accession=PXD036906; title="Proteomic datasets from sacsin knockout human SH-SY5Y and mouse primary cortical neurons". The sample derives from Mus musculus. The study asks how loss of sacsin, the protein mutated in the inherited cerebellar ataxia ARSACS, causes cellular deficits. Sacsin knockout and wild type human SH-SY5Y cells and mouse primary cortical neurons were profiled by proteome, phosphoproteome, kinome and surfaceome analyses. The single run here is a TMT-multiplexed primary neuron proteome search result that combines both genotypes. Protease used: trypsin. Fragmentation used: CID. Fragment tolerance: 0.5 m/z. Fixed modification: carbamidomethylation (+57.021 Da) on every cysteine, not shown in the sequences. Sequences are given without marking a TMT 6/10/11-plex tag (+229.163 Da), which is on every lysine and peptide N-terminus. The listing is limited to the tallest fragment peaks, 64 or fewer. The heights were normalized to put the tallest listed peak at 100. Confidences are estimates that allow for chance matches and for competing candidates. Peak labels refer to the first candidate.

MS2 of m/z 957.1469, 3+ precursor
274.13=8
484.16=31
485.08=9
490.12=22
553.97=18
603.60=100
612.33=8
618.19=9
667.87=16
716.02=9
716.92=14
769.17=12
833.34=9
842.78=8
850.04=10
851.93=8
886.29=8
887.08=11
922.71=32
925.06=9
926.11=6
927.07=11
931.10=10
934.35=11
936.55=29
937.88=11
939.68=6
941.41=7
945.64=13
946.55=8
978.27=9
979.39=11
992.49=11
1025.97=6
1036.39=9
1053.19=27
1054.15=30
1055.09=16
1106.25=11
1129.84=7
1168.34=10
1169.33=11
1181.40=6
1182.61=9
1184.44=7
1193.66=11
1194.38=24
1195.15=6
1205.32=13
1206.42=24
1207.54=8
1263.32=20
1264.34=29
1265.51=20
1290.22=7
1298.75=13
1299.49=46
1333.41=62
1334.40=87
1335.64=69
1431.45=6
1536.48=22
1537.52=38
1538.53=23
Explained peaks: {"484.16": "y5", "1168.34": "y12", "1536.48": "y16", "490.12": "b2", "618.19": "b3", "978.27": "b6", "1106.25": "b7", "1205.32": "b8", "603.60": "b8²⁺", "1333.41": "b9", "1129.84": "b19²⁺", "1193.66": "b20²⁺", "1298.75": "b22²⁺", "1181.40": "y23-H2O²⁺", "941.41": "b15-H2O²⁺", "1184.44": "b20-H2O²⁺", "485.08": "y5+i"}
Peptide matches:
  FLQCAEQVQPPSSPTTGEAQPLPAS (0.90)
Molecular formula: C122[13C]4H198N31[15N]O42S
Mass error: +0.8 ppm
Bonds covered: 10 of 24
Species: Mus musculus